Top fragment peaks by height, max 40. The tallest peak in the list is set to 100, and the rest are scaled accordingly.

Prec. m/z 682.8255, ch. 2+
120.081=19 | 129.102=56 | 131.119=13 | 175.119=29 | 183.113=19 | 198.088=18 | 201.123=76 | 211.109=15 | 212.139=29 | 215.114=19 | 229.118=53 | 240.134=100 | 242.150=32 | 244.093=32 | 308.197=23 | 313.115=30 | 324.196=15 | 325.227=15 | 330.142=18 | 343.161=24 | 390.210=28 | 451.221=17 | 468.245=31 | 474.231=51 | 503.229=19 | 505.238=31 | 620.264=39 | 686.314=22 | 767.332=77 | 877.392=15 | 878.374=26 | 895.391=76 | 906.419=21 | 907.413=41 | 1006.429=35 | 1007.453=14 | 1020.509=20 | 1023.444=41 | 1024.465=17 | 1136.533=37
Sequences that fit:
#1 EVLQQFDDQSR - firm, 99%
PTMs: none
Calculated mass: 1363.6368 Da
Mass error: -0.3 ppm
Intensity explained: 49%
Bonds covered: 8 of 10
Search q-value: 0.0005
Organism: Escherichia coli
Observed mass: 1363.636 Da
Residues whose order the peaks leave open: E1-V2, Q9-S10
Peak assignments:
- 767.332: y6
- 201.123: a2
- 895.391: y7
- 229.118: b2
- 1023.444: y8
- 620.264: y5
- 1136.533: y9
- 1006.429: y8-17
- 244.093: internal-DQ
- 242.150: internal-LQ
- 505.238: y4
- 175.119: y1
- 390.210: y3
- 120.081: imm. F
- 324.196: b3-18
- 211.109: b2-18

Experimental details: Organisms in this study: Escherichia coli and Saccharomyces cerevisiae. Experimental condition: material: recombinant Trx-Pol32 RBM (aa 248-264) fusion protein expressed in E. coli; treatment: in vitro kinase reaction with TAP-tagged Cdc7. Protease: trypsin. Acquired on Orbitrap Exploris 480 with HCD.